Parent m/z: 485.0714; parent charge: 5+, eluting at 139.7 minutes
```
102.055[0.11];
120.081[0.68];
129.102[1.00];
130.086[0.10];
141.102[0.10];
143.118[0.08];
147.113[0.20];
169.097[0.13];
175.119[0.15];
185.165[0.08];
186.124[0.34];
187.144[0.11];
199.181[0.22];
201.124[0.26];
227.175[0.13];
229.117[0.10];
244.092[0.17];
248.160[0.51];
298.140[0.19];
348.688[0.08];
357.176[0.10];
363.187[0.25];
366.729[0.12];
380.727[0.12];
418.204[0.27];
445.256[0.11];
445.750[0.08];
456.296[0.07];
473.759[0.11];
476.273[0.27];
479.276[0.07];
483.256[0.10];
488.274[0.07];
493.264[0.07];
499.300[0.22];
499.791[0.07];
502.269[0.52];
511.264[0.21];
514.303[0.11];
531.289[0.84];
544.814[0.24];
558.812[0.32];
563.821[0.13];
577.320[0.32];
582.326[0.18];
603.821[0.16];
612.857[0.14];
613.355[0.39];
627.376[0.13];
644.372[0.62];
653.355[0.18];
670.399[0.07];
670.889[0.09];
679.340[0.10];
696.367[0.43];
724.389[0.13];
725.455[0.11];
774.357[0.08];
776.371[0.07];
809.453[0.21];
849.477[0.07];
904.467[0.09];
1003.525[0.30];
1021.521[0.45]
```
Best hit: VKAHGPGLEGGLVGKPAEFTIDTK - 99%
Mods: none; Elemental formula: C109H177N29O33; Monoisotopic mass: 2420.3064 Da; Precursor mass error: +5.9 ppm; Matched intensity: 49%; Backbone bonds with an ion: 12 of 23; Neutral mass: 2420.321 Da; Order taken from the database: V1-L8, E9-G10, G14-K15, P16-E18
Assignments:
```
102.055[0.11] imm E;
120.081[0.68] imm F;
129.102[1.00] y1-H2O;
130.086[0.10] y1-NH3;
141.102[0.10] b3-H2O++;
143.118[0.08] unknown;
147.113[0.20] y1;
169.097[0.13] unknown;
175.119[0.15] unknown;
185.165[0.08] unknown;
186.124[0.34] unknown;
187.144[0.11] unknown;
199.181[0.22] unknown;
201.124[0.26] unknown;
227.175[0.13] unknown;
229.117[0.10] unknown;
244.092[0.17] internal EGG;
248.160[0.51] y2;
298.140[0.19] internal PAE;
348.688[0.08] unknown;
357.176[0.10] internal GLEG;
363.187[0.25] y3;
366.729[0.12] unknown;
380.727[0.12] b8++;
418.204[0.27] unknown;
445.256[0.11] unknown;
445.750[0.08] unknown;
456.296[0.07] unknown;
473.759[0.11] b10++;
476.273[0.27] y4;
479.276[0.07] unknown;
483.256[0.10] unknown;
488.274[0.07] unknown;
493.264[0.07] b11-H2O++;
499.300[0.22] unknown;
499.791[0.07] unknown;
502.269[0.52] b11++;
511.264[0.21] y9++;
514.303[0.11] unknown;
531.289[0.84] unknown;
544.814[0.24] unknown;
558.812[0.32] b12++;
563.821[0.13] unknown;
577.320[0.32] y5;
582.326[0.18] unknown;
603.821[0.16] y11++;
612.857[0.14] unknown;
613.355[0.39] unknown;
627.376[0.13] unknown;
644.372[0.62] unknown;
653.355[0.18] y12++;
670.399[0.07] unknown;
670.889[0.09] unknown;
679.340[0.10] unknown;
696.367[0.43] unknown;
724.389[0.13] y6;
725.455[0.11] unknown;
774.357[0.08] unknown;
776.371[0.07] unknown;
809.453[0.21] unknown;
849.477[0.07] b18++;
904.467[0.09] unknown;
1003.525[0.30] b11;
1021.521[0.45] y9
```

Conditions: Source organism: Homo sapiens. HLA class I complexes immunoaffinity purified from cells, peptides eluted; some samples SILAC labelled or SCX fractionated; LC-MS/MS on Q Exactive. Conditions of this sample: strain: HCC1937; material: cells; extract: HLA class I bound peptides (immunoprecipitation); method: Q Exactive. The technique used to fragment the peptides was HCD.